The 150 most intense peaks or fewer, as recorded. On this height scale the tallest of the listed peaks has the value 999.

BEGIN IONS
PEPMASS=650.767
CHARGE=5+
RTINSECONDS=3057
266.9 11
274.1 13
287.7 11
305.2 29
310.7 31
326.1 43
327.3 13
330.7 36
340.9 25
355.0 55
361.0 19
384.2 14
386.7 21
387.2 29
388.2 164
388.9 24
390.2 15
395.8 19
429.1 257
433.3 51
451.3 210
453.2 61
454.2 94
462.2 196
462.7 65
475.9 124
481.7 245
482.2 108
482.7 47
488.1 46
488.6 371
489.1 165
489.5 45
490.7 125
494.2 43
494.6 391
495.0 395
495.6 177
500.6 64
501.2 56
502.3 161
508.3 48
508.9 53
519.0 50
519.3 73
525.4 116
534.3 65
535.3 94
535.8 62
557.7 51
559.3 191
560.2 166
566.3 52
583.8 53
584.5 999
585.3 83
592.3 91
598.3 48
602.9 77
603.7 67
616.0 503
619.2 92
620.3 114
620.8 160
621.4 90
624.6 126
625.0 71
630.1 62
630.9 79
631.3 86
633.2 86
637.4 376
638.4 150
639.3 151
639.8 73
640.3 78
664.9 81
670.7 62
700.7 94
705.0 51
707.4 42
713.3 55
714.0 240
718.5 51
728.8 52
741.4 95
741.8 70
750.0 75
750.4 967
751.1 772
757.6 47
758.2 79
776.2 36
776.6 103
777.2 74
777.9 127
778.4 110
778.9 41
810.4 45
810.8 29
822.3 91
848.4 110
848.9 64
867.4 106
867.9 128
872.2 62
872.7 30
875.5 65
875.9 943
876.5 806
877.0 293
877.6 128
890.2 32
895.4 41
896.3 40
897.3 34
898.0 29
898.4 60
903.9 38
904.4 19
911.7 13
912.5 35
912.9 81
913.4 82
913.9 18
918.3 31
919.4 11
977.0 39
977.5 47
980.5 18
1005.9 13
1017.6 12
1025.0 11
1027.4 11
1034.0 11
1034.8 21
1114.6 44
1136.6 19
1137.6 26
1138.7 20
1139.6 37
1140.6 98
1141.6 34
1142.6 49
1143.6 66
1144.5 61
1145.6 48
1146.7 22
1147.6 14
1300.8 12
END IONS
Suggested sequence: [TMTpro]-DSLSDTGSK[TMTpro]PVEQGGNK[TMTpro]GEK[TMTpro] (prob. 0.99)
Elemental formula: C114[13C]28H237N29[15N]8O47
Share of listed intensity explained: 26%
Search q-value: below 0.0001
Source protein: Secreted protein (KY5_3131c, A0A291Q8X8)
Protein positions: 159-178
Precursor neutral mass: 3248.799 Da
Residues the ladder does not order: D1-L3, G7-K9, P10-E12, Q13-K17, G18-E19
Explained peaks: 451.3 y1 +K[TMTpro] | 637.4 y3 +GE | 875.9 y11^2+ | 584.5 y11^3+ | 776.6 y14^3+ +GSK[TMTpro] | 620.3 b3 +[TMTpro]-DSL | 707.4 b4 +S | 822.3 b5 +D | 750.4 b9^2+ | 913.4 b12^2+ +PVE | 592.3 a3 or y5^2+ | 638.4 y3 isotope

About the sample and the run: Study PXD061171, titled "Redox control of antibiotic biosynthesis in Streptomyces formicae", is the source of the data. Source species: Streptomyces formicae. Conditions of this sample: material: whole-cell biomass; medium: SFM agar; time: 5 days growth. Proteolysis was carried out with trypsin. The fragmentation method was CID, and the measurements were made on Orbitrap Eclipse. Expect fragment mass errors of up to 0.5 m/z.